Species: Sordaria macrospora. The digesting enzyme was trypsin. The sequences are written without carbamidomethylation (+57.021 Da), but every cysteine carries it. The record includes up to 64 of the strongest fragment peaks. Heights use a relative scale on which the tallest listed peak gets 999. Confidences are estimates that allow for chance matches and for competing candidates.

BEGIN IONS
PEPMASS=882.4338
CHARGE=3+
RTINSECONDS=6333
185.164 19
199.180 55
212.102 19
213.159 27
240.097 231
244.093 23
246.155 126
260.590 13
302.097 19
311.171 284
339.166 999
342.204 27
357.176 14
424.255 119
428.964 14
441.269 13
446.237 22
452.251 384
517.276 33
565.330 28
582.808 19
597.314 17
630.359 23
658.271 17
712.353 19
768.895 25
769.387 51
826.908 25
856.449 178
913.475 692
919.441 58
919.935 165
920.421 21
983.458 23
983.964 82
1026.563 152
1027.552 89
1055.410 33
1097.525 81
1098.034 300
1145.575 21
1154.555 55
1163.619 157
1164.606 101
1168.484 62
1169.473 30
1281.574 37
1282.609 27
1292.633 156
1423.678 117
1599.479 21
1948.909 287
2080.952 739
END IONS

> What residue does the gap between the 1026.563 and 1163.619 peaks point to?
They sit 137.056 apart, and that matches histidine (H) (residue mass 137.059).

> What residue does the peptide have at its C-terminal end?
It is arginine (R).

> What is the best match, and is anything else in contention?
[Gln->pyro-Glu]-QQVLLDQGEDIMEHLGPELAAEAR
Confidence: high, 99%

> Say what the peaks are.
185.164 int VL-CO | 212.102 a2 | 213.159 int VL | 240.097 b2 | 244.093 int DQ | 246.155 y2 | 302.097 int GED | 311.171 a3 | 339.166 b3 | 342.204 int LLD | 357.176 int LDQ | 424.255 a4 | 441.269 int VLLD | 446.237 y4 | 452.251 b4 | 517.276 y5 | 565.330 b5 | 630.359 y6 | 712.353 y13^2 | 768.895 y14^2 | 856.449 y8 | 913.475 y9 | 919.441 y17^2 | 983.458 y18^2 | 1026.563 y10 | 1097.525 y20^2 | 1163.619 y11 | 1423.678 y13 | 1948.909 y18-NH3 | 2080.952 y19

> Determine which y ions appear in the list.
y2, y4, y5, y6, y8, y9, y10, y11, y13, y14, y17, y18, y19 and y20.